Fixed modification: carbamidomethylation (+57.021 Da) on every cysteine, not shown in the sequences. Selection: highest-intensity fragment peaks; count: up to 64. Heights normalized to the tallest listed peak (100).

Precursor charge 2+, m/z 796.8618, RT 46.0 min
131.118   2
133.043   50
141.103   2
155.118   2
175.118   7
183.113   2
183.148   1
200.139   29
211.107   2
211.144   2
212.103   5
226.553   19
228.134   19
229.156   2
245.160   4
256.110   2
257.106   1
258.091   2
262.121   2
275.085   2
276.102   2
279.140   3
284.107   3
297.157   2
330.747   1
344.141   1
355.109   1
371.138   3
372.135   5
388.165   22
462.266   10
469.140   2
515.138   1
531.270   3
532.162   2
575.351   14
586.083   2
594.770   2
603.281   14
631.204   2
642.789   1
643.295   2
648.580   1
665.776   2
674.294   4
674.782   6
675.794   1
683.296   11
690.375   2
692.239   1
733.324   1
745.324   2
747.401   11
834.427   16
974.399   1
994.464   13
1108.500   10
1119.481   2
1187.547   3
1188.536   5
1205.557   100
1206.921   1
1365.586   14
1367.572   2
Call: NLCPNCSGDISSIR
ID confidence: 0.99
Chemical formula: C62H105N21O24S2
Theoretical neutral mass: 1591.7083 Da
Mass error: +0.5 ppm
Explained intensity: 82%
Bond coverage: 10 of 13
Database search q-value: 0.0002
Observed mass: 1591.709 Da
Stretches of unproven order: N1-L2, S11-I13
Annotation:
131.118   2 n/a
133.043   50 imm(C(cam))
141.103   2 n/a
155.118   2 n/a
175.118   7 y1
183.113   2 n/a
183.148   1 n/a
200.139   29 a2
211.107   2 b2-NH3
211.144   2 n/a
212.103   5 internal PN
226.553   19 n/a
228.134   19 b2
229.156   2 n/a
245.160   4 n/a
256.110   2 n/a
257.106   1 n/a
258.091   2 internal CP
262.121   2 n/a
275.085   2 n/a
276.102   2 n/a
279.140   3 n/a
284.107   3 n/a
297.157   2 n/a
330.747   1 n/a
344.141   1 n/a
355.109   1 n/a
371.138   3 b3-NH3
372.135   5 internal CPN
388.165   22 b3
462.266   10 y4
469.140   2 n/a
515.138   1 n/a
531.270   3 n/a
532.162   2 internal CPNC
575.351   14 y5
586.083   2 n/a
594.770   2 y11-NH3^2
603.281   14 y11^2
631.204   2 n/a
642.789   1 n/a
643.295   2 n/a
648.580   1 n/a
665.776   2 n/a
674.294   4 y12-H2O^2
674.782   6 y12-NH3^2
675.794   1 n/a
683.296   11 y12^2
690.375   2 y6
692.239   1 n/a
733.324   1 n/a
745.324   2 n/a
747.401   11 y7
834.427   16 y8
974.399   1 n/a
994.464   13 y9
1108.500   10 y10
1119.481   2 n/a
1187.547   3 y11-H2O
1188.536   5 y11-NH3
1205.557   100 y11
1206.921   1 n/a
1365.586   14 y12
1367.572   2 n/a

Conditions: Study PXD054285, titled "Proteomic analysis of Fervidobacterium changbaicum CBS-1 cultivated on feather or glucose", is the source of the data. The sample analysed here came from Fervidobacterium changbaicum. Sample details: strain: CBS-1; genome: CP026721. Proteins were digested with trypsin. Mass spectrometer: Orbitrap Exploris 480.